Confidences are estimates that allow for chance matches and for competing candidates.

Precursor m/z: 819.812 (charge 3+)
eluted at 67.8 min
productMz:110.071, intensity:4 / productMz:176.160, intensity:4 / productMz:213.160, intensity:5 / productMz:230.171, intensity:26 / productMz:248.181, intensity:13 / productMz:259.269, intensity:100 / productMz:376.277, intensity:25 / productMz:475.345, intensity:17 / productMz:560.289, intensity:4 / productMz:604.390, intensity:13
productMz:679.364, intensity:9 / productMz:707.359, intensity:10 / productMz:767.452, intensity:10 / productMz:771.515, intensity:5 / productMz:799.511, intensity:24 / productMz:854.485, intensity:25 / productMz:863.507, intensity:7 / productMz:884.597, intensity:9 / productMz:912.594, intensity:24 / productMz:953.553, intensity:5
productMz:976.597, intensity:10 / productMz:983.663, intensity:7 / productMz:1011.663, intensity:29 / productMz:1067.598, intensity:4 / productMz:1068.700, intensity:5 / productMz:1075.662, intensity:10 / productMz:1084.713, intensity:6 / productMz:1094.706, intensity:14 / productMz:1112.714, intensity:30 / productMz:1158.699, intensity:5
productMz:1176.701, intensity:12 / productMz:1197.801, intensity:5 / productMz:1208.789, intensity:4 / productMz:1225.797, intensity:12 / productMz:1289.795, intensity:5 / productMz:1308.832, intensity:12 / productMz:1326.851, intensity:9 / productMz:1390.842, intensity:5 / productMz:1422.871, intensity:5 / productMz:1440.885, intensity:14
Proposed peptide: (+229.16)-M(+15.99)K(+229.16)EIVTLTNVSYEVK(+229.16)
Match probability: 99%
PTMs: a TMT 6/10/11-plex tag on the N-terminus, oxidation on M1, a TMT 6/10/11-plex tag on K2 and a TMT 6/10/11-plex tag on K15
Molecular formula: C102[13C]12H192N21[15N]3O32S
Bonds covered: 12 of 14
Explained peaks: 1112.714 = b(6)-CH4SO; 1011.663 = b(5)-CH4SO; 230.171 = intact tag; 376.277 = y(1); 854.485 = y(5); 799.511 = b(3)-CH4SO; 912.594 = b(4)-CH4SO; 475.345 = y(2); 1440.885 = b(9)-CH4SO; 604.390 = y(3); 1176.701 = b(6); 1225.797 = b(7)-CH4SO; 767.452 = y(4); 976.597 = b(4); 1075.662 = b(5); 1326.851 = b(8)-CH4SO; 863.507 = b(3); 1158.699 = b(6)-H2O; 1390.842 = b(8); 1289.795 = b(7); 953.553 = y(6); 1067.598 = y(7)

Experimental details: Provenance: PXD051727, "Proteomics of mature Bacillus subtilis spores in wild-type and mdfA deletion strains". Sample origin: Bacillus subtilis PY79. Recorded for this sample: strain: PY79; material: mature spores; extract: high pH reversed-phase peptide fraction; fraction: 5. Proteolysis was carried out with trypsin. The instrument in this experiment was Orbitrap Fusion.